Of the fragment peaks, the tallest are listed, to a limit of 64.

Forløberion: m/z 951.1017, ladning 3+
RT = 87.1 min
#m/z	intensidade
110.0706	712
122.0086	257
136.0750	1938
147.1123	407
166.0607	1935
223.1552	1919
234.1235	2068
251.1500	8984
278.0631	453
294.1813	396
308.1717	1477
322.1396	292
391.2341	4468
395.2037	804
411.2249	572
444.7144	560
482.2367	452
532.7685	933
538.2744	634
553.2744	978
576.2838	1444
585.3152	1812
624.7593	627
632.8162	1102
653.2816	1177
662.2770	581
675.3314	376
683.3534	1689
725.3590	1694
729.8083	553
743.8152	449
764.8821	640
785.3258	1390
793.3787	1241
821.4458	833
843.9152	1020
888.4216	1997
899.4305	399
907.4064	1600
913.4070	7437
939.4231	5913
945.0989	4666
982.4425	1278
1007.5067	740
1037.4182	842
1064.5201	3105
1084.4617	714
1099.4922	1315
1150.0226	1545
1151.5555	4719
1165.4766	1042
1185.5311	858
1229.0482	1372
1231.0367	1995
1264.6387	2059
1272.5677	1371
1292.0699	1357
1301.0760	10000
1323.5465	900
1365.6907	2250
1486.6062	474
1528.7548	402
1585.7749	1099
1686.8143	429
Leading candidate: LHGSSATAYC(mmts)QTGYTLSGGEHVGHPFK (prob. 99%)
PTMs: methylthio (MMTS) blocking on C10
Calculated mass: 2850.2854 Da
Source protein: Sushi domain-containing protein (HPBE_LOCUS13571, A0A183FY74)
Position in protein: 107-133
Species: Heligmosomoides polygyrus
Order not shown by the fragments: G19-E20, G23-H24
Peaks accounted for:
- 1301.0760: y25++
- 251.1500: b2+
- 913.4070: y26+++
- 1151.5555: y11+
- 945.0989: precursor-H2O+++
- 391.2341: y3+
- 1064.5201: y10+
- 1365.6907: y13+
- 1264.6387: y12+
- 888.4216: b9+
- 1231.0367: b24++
- 136.0750: imm Y
- 223.1552: a2+
- 585.3152: y5+
- 725.3590: b8+
- 683.3534: y13++
- 1150.0226: y21++
- 308.1717: b3+
- 576.2838: y11++
- 785.3258: b15-H2O++
- 1229.0482: y23++
- 1272.5677: y24++
- 1292.0699: y25-H2O++
- 1099.4922: y20++
- 982.4425: y18++
- 1585.7749: y15+
- 1165.4766: b11+
- 843.9152: y16++
- 553.2744: b6+
- 532.7685: y10++
- 1323.5465: b13+
- 1185.5311: y22++
- 1037.4182: b10+
- 821.4458: y7+
- 395.2037: b4+
- 1007.5067: y9+
- 1084.4617: b21++
- 110.0706: imm H
- 764.8821: y14++
- 624.7593: b12-H2O++
- 662.2770: b13++
- 411.2249: y7++
- 444.7144: b9++
- 1486.6062: b14+
- 278.0631: int. C(mmts)Q
- 482.2367: b5+
- 743.8152: b14++
- 1686.8143: y16+
- 147.1123: y1+
- 1528.7548: y14+
- 899.4305: y17-NH3++
- 294.1813: y2+
- 322.1396: int. TGY

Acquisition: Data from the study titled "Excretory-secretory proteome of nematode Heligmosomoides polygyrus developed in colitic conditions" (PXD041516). Source organism: Heligmosomoides polygyrus bakeri. Conditions of this sample: material: excretory-secretory products; time: L4 stage (6 days post infection). The digest was prepared with trypsin. Acquisition was done on LTQ Orbitrap Elite.